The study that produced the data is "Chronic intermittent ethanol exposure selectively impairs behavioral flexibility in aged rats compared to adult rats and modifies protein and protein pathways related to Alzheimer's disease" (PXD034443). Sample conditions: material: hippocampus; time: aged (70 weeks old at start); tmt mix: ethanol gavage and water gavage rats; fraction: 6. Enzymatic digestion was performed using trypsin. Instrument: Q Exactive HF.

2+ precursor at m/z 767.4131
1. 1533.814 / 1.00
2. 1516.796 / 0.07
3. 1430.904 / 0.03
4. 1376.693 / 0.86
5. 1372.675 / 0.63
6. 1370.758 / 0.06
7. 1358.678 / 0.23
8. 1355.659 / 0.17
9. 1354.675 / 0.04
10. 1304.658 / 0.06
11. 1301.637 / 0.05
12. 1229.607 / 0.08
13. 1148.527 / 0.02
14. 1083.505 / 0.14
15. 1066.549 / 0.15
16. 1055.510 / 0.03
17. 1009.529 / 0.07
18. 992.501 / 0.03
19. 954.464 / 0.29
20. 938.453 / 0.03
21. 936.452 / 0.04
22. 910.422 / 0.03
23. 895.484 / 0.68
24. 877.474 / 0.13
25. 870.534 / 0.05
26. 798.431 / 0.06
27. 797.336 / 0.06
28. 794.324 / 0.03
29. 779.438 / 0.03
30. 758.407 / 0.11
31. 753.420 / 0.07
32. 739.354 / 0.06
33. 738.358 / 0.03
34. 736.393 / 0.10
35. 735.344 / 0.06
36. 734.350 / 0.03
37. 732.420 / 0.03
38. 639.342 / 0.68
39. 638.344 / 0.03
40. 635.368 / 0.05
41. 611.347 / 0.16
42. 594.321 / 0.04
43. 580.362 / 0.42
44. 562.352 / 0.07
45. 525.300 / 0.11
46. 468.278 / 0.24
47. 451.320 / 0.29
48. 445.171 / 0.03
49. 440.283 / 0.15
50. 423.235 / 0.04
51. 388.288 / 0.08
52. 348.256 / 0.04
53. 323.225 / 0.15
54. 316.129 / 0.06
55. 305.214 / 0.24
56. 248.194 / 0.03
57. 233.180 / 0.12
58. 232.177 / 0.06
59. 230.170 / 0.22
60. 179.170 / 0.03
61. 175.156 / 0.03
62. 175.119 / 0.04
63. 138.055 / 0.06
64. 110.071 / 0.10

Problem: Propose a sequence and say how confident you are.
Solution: (tmtpro)-YGNPW(diox)EK(tmtpro), highly likely, 90%

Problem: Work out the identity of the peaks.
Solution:
- tag ion, 305.214
- int PW(diox), 316.129
- a1, 440.283
- int PW(diox)E, 445.171
- y1, 451.320
- b1, 468.278
- b2, 525.300
- y2-18, 562.352
- y2, 580.362
- a3, 611.347
- b3, 639.342
- b4, 736.393
- parent-18(2+), 758.407
- y3, 798.431
- y4-18, 877.474
- y4, 895.484
- b5-18, 936.452
- b5, 954.464
- y5-17, 992.501
- y5, 1009.529
- a6, 1055.510
- y6, 1066.549
- b6, 1083.505
- parent, 1533.814